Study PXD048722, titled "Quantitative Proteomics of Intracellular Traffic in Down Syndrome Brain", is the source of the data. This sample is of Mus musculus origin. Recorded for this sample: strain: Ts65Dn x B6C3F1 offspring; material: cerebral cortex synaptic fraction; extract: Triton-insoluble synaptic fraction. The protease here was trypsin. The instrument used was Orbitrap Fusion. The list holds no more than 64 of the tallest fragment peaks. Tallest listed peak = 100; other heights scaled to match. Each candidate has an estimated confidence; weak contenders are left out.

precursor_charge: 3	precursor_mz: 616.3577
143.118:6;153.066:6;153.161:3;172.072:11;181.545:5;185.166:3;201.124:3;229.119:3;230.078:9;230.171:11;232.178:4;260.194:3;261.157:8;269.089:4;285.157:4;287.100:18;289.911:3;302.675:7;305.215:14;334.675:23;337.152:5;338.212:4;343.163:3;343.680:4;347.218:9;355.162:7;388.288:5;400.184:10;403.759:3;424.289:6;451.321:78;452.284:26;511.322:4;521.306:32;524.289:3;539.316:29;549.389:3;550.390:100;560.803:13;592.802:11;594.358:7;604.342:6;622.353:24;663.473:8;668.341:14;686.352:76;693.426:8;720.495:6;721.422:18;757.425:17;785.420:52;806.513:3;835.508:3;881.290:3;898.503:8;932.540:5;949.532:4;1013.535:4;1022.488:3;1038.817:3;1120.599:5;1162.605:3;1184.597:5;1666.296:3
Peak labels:
- y1, 451.321
- y2, 550.390
- y3, 663.473
- y4, 720.495
- b1, 452.284
- b2, 539.316
- b3, 686.352
- b4, 785.420
- b5, 898.503
- b6, 1013.535
- b8, 1184.597
- y6-NH3, 932.540
- b2-H2O, 521.306
- b3-CH4SO, 622.353
- b3-H2O, 668.341
- b4-CH4SO, 721.422
- b6-CH4SO, 949.532
- b8-CH4SO, 1120.599
- a1, 424.289
- a2, 511.322
- a4, 757.425
- NG internal, 172.072
- ID-CO internal, 201.124
- ID internal, 229.119
- DN internal, 230.078
- NGI internal, 285.157
- DNG internal, 287.100
- IDN internal, 343.163
- IDNG internal, 400.184
- whole tag, 305.215
Possible sequences:
1. (tmtpro)-FSM(ox)VIDNGIVK(tmtpro) - high
Mods: a TMTpro tag on the N-terminus, oxidation on M3 and a TMTpro tag on K11
Precursor error: -0.4 ppm
Intensity explained: 76%
Protein match: Peroxiredoxin-5, mitochondrial (Prdx5, P99029)
Position in protein: 177-187
Organism: Mus musculus
Precursor neutral mass: 1846.051 Da